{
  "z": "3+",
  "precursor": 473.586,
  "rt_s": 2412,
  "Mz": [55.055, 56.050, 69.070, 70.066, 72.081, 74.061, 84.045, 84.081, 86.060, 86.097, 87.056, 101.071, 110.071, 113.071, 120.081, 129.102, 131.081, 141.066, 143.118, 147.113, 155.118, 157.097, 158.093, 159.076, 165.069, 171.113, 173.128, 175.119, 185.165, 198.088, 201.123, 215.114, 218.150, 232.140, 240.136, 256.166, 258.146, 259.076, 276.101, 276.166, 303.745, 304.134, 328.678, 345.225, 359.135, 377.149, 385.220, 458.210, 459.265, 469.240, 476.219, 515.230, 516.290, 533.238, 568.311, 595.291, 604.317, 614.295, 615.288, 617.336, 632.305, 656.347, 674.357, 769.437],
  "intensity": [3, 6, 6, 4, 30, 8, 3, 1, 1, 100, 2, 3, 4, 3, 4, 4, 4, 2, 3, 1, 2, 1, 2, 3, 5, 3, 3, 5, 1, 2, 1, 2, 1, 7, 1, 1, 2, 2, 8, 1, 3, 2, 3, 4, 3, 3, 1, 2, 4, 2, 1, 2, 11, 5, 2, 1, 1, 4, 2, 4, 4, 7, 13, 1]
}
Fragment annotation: 175.12 [y1 +R], 232.14 [y2 +G], 345.23 [y3 +I], 459.27 [y4 +N], 516.29 [y5 +G], 617.34 [y6 +T], 674.36 [y7 +G], 276.10 [b2 +M[Oxidation]Q], 377.15 [b3 +T], 476.22 [b4 +V], 533.24 [b5 +G], 632.31 [b6 +V], 158.09 [y1-NH3], 215.11 [y2-NH3], 656.35 [y7-H2O], 328.68 [y7-H2O²⁺], 769.44 [y8-H2O], 385.22 [y8-H2O²⁺], 259.08 [b2-NH3], 359.14 [b3-H2O], 458.21 [b4-H2O], 469.24 [b5-CH4SO], 515.23 [b5-H2O], 568.31 [b6-CH4SO], 614.30 [b6-H2O], 129.10 [internal VG-CO], 131.08 [internal GT-CO], 141.07 [internal GT-H2O], 143.12 [internal IG-CO], 157.10 [internal VG], 159.08 [internal GT], 171.11 [internal IG], 173.13 [internal TV-CO], 201.12 [internal TV], 240.14 [internal TVG-H2O], 256.17 [internal VGV], 258.15 [internal TVG], 72.08 [imm(V)], 74.06 [imm(T)], 84.05 [imm(Q-NH3)], 86.10 [imm(L/I)], 87.06 [imm(N)], 101.07 [imm(Q)]
Match: M[Oxidation]QTVGVIGTGNIGR (confidence 99%)
Modifications: oxidation on M1
Theoretical neutral mass: 1417.7347 Da
Intensity explained: 83%
Bond coverage: 12 of 13
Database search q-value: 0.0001
Neutral mass: 1417.736 Da
Order not fixed by the main ion series: M1-Q2

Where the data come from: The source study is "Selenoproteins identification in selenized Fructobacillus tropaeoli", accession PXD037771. This sample is of Fructobacillus tropaeoli origin. Cell-free extract separated by SEC (Superdex 200) with ICP-MS detection of Se; main peak collected, reduced (DTT), alkylated (iodoacetamide), trypsin digested on filter; nanoLC C18 90 min gradient, Q Exactive HF MS/MS. Experimental condition: strain: CRL 2034; material: cell-free extract; medium: MRSf; time: 24 h growth; extract: size-exclusion chromatography selenium peak fraction, trypsin digest. Proteolysis: trypsin. The spectra come from Q Exactive HF, and fragmentation was by HCD.